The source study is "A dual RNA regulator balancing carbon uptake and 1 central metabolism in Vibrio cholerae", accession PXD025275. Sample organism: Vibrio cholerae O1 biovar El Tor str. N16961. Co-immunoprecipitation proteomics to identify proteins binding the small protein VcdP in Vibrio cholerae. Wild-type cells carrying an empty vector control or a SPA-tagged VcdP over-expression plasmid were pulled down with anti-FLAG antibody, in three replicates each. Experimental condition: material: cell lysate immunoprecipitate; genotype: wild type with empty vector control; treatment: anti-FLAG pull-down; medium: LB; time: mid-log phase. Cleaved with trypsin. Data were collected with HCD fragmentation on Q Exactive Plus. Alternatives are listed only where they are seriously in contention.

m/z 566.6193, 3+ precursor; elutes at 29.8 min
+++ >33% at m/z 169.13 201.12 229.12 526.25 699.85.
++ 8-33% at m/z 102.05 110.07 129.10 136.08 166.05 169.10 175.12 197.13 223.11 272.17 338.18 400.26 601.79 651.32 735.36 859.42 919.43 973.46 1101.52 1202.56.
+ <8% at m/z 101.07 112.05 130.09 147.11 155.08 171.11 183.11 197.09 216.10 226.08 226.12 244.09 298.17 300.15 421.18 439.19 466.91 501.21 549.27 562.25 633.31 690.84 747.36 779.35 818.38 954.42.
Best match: VEAPVTQNSEQDKPR
Probability: 0.99
PTMs: none | Formula: C70H116N22O27 | Theoretical neutral mass: 1696.8380 Da | Precursor mass error: -1.2 ppm | Share of listed intensity explained: 66% | Protein: Ribonuclease E (rne, Q9KQG8) | Measured neutral mass: 1696.836 Da | Residues whose order the peaks leave open: V1-E2, S9-D12
Fragment matches: 101.07 [imm(Q)], 102.05 [imm(E)], 169.10 [internal AP], 169.13 [internal PV-CO], 175.12 [y1], 197.13 [internal PV], 201.12 [a2], 216.10 [internal QD-CO], 229.12 [b2], 244.09 [internal QD], 272.17 [y2], 298.17 [internal PVT], 300.15 [b3], 400.26 [y3], 601.79 [y10++], 651.32 [y11++], 690.84 [y12-H2O++], 699.85 [y12++], 735.36 [y13++], 859.42 [y7], 973.46 [y8], 1101.52 [y9], 1202.56 [y10]